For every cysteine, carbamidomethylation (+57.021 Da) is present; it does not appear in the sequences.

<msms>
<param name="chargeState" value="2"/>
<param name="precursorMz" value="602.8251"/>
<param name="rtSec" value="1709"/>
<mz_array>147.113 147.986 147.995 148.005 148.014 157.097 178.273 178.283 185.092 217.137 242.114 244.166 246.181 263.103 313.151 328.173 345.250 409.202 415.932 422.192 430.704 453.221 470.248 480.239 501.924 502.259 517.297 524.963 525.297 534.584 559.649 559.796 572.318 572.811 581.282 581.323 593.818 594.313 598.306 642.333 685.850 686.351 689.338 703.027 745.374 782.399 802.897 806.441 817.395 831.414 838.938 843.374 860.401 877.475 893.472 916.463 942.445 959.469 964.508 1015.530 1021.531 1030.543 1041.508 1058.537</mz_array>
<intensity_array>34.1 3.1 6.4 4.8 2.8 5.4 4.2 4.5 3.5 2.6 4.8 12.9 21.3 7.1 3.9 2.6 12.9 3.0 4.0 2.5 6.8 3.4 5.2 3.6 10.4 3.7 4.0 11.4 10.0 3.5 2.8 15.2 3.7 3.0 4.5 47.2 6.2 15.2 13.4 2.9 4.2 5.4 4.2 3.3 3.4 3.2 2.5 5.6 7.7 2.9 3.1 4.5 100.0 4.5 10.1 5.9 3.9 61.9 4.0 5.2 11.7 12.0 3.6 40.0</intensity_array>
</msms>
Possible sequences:
  (carb)-QRAAQFDVVK	more likely than not, 75%
Identified fragments:
147.113,y1
246.181,y2
345.250,y3
806.441,y7
877.475,y8
517.297,y9(2+)
328.173,b2
470.248,b4
598.306,b5
745.374,b6
860.401,b7
430.704,b7(2+)
959.469,b8
480.239,b8(2+)
1058.537,b9
453.221,b4-NH3
581.282,b5-NH3
843.374,b7-NH3
422.192,b7-NH3(2+)
942.445,b8-NH3
1041.508,b9-NH3
1030.543,a9
593.818,prec-H2O(2+)
594.313,prec-NH3(2+)
263.103,internal-FD

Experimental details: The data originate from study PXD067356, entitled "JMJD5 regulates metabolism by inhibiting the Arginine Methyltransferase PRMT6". Species listed for the study: Homo sapiens and Mus musculus. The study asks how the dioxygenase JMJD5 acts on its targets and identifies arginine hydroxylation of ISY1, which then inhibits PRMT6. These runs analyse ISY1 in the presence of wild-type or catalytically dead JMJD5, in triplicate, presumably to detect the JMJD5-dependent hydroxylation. Experimental condition: genotype: JMJD5 wild type. Protease used: trypsin. Instrument: Orbitrap Fusion Lumos (fragmentation by HCD).